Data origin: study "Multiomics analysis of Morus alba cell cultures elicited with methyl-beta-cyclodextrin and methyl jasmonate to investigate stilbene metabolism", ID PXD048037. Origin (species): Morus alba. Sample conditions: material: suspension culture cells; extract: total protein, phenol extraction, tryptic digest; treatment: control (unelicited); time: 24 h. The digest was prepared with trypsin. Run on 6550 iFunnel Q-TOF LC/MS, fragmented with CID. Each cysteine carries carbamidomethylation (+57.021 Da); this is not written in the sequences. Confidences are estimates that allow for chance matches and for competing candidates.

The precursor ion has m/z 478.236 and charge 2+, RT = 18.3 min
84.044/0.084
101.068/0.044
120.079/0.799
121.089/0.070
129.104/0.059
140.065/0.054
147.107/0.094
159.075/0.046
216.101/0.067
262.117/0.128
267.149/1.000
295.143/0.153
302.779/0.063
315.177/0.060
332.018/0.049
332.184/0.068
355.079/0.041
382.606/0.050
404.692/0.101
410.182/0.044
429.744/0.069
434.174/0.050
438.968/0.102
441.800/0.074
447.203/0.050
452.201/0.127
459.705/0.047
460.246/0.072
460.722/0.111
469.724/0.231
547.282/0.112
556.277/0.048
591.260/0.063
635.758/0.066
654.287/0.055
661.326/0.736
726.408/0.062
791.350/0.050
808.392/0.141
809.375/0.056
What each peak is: imm(Q-NH3) at 84.044, imm(F) at 120.079, int(FN) at 262.117, a2+ at 267.149, b2+ at 295.143, y4+ at 460.246, p-NH3++ at 469.724, y5+ at 547.282, y6+ at 661.326, b7-H2O+ at 791.350, y7+ at 808.392
Peptide call: FFNSQNAK - firm
Formula: C43H62N12O13
Monoisotopic mass: 954.4559 Da
Bond coverage: 4 of 7